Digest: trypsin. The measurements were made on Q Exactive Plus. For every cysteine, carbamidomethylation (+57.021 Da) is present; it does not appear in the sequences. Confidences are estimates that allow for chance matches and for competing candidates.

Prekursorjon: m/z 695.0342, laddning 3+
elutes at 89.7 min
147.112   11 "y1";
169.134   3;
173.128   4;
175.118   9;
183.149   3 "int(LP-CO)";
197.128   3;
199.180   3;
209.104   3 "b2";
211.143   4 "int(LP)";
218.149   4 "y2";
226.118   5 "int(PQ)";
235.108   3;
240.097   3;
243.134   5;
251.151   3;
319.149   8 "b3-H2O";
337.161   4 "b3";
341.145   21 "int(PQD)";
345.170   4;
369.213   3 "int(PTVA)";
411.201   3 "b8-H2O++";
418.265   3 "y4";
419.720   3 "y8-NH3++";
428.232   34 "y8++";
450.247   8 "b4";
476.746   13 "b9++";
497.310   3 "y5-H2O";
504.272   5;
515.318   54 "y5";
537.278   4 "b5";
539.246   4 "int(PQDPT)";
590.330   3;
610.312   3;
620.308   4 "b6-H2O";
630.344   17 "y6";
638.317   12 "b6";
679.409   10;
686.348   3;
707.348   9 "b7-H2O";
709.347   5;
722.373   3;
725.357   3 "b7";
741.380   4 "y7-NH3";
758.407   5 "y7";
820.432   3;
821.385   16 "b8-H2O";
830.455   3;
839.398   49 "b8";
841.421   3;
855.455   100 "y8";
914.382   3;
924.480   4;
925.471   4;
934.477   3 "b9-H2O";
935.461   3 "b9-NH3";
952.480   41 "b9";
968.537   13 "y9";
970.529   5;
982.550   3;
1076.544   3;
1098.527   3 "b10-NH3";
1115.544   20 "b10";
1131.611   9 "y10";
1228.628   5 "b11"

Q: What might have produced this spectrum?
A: HAQISTSNLYLPQDPTVAK 0.99

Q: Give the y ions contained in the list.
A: y1, y2, y4, y5, y6, y7, y8, y9 and y10.

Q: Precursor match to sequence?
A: By calculation the m/z is 695.0321, which means an error of +3.0 ppm.